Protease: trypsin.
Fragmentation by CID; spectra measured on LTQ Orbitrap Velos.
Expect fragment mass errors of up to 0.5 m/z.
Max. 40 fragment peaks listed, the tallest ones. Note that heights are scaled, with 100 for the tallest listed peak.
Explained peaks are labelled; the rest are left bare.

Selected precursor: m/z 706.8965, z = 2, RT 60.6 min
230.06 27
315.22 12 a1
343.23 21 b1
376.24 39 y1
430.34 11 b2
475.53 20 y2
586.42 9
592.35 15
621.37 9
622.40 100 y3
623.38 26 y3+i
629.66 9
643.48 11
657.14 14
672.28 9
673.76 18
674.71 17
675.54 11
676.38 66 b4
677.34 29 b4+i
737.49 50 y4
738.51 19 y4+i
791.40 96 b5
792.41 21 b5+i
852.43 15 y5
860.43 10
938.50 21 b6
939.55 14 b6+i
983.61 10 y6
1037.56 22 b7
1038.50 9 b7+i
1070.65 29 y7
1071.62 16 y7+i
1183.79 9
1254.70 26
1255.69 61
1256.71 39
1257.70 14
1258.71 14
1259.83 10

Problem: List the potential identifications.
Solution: [TMT6plex]-LSMDDFVK[TMT6plex]
ID confidence: 99%